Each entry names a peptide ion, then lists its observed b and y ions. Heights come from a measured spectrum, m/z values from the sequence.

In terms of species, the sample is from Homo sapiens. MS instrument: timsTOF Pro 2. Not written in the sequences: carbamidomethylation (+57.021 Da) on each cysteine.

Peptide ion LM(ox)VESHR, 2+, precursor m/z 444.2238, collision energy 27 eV
261.127	16.5 = b2
399.210	70.9 = y3
528.253	31.6 = y4
627.321	100.0 = y5
774.356	32.9 = y6

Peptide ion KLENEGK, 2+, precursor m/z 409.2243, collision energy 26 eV
242.186	17.6 = b2
333.177	25.0 = y3
371.229	13.7 = b3
447.220	19.1 = y4
485.272	14.5 = b4
576.262	78.9 = y5
614.314	9.8 = b5
671.336	32.4 = b6
689.346	100.0 = y6

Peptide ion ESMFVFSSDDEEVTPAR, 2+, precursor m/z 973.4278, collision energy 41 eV
343.209	56.8 = y3
348.122	58.4 = b3
444.257	45.6 = y4
495.191	100.0 = b4
543.325	29.6 = y5
594.259	54.4 = b5
672.367	27.2 = y6
741.328	31.2 = b6
801.410	20.0 = y7
828.360	19.2 = b7
915.392	9.6 = b8
916.437	32.8 = y8
1031.464	16.0 = y9
1118.496	8.8 = y10
1205.528	16.8 = y11
1352.596	29.6 = y12
1451.665	16.8 = y13

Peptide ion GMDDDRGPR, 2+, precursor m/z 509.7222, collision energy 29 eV
272.172	39.4 = y2
304.096	20.7 = b3
329.193	100.0 = y3
419.123	17.1 = b4
485.294	27.4 = y4
534.150	11.8 = b5
600.321	7.2 = y5
690.251	38.4 = b6
715.348	11.0 = y6
747.273	16.1 = b7
830.375	8.4 = y7
844.325	45.8 = b8

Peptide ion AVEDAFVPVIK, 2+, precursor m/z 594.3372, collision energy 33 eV
260.197	34.1 = y2
415.182	67.0 = b4
456.318	100.0 = y4
555.386	14.1 = y5
702.455	27.1 = y6
773.492	61.2 = y7
888.519	43.5 = y8
1017.562	43.5 = y9

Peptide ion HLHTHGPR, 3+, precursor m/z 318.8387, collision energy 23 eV
233.630	54.4 = y4 2+
251.150	33.8 = b2
272.172	47.1 = y2
329.193	60.3 = y3
466.252	100.0 = y4
567.300	82.4 = y5
704.359	33.8 = y6

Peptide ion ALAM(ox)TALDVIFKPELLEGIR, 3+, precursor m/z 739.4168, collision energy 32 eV
463.769	100.0 = y8 2+
527.816	85.2 = y9 2+
587.351	38.9 = y5
821.482	51.9 = y14 2+
857.001	98.1 = y15 2+
926.531	22.2 = y8
1016.561	88.9 = y18 2+

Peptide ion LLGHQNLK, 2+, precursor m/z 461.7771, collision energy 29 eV
374.240	91.7 = y3
421.256	28.2 = b4
502.298	68.2 = y4
549.314	15.3 = b5
639.357	28.2 = y5
663.357	100.0 = b6
696.379	70.6 = y6
809.463	41.2 = y7

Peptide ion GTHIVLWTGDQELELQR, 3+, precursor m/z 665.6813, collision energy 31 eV
409.219	14.5 = b4
416.262	47.0 = y3
458.248	38.5 = y7 2+
508.288	60.3 = b5
545.304	87.9 = y4
594.796	60.3 = y10 2+
604.807	49.4 = b11 2+
621.372	67.5 = b6
658.388	100.0 = y5
669.328	62.6 = b12 2+
787.431	73.5 = y6
915.489	50.6 = y7
1030.516	31.3 = y8

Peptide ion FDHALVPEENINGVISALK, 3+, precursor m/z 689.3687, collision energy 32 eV
263.103	30.7 = b2
342.179	20.5 = b6 2+
390.706	7.9 = b7 2+
400.162	23.6 = b3
418.266	17.3 = y4
455.227	45.7 = b8 2+
457.787	40.2 = y9 2+
471.199	45.7 = b4
519.748	33.1 = b9 2+
531.350	41.7 = y5
576.770	44.9 = b10 2+
584.283	52.7 = b5
630.419	18.9 = y6
633.312	52.7 = b11 2+
683.351	100.0 = b6
687.440	97.7 = y7
690.333	19.7 = b12 2+
692.378	44.1 = y13 2+
718.844	22.8 = b13 2+
768.378	27.6 = b14 2+
801.483	84.2 = y8
868.436	41.7 = b16 2+
902.502	18.9 = y17 2+
909.446	33.9 = b8
914.567	10.2 = y9
1028.610	44.9 = y10
1038.489	15.7 = b9
1152.532	22.8 = b10